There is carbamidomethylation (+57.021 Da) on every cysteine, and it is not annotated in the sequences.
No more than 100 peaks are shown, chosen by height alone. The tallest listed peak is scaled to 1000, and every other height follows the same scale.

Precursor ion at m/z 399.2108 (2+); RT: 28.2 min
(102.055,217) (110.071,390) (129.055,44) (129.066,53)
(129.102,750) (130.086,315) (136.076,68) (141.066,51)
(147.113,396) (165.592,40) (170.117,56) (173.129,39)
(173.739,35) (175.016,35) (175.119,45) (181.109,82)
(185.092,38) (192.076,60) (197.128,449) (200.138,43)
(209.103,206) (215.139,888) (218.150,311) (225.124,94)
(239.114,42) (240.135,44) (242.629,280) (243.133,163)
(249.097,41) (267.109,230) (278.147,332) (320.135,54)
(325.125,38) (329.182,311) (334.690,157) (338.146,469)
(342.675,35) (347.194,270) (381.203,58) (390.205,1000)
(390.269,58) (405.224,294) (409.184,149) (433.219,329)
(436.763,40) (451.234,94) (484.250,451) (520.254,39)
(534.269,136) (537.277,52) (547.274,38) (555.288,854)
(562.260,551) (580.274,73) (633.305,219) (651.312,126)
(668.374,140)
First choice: ELAHEAK, 0.99
Molecular formula: C34H56N10O12
Calculated mass: 796.4079 Da
Precursor mass error: -1.1 ppm
Explained intensity: 85%
Backbone bonds with an ion: 6 of 6
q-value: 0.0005
From protein: ATP synthase subunit 4, mitochondrial (ATP4, P05626)
Position in protein: 180-186
Observed mass: 796.407 Da
Order not shown by the fragments: none
Annotation: 102.06 a(1) | 110.07 H immonium | 129.10 y(1)-H2O | 130.09 y(1)-NH3 | 147.11 y(1) | 181.11 internal AH-CO | 200.14 y(2)-H2O | 209.10 internal AH | 215.14 a(2) | 218.15 y(2) | 225.12 b(2)-H2O | 239.11 internal HE-CO | 242.63 y(4)++ | 243.13 y(4)++ M+1 | 249.10 internal HE-H2O | 267.11 internal HE | 278.15 y(5)++ | 320.14 internal AHE-H2O | 329.18 y(3)-H2O | 334.69 y(6)++ | 338.15 internal AHE | 347.19 y(3) | 390.21 prec-H2O++ | 409.18 internal AHEA | 433.22 b(4)-H2O | 451.23 b(4) | 484.25 y(4) | 537.28 y(5)-H2O | 555.29 y(5) | 562.26 b(5)-H2O | 580.27 b(5) | 633.31 b(6)-H2O | 651.31 b(6) | 668.37 y(6)

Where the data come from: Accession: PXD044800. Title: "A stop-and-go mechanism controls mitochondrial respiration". The sample was prepared from Saccharomyces cerevisiae. Experimental condition: material: mitochondria. Protein cleavage by trypsin. Recorded on Orbitrap Exploris 480.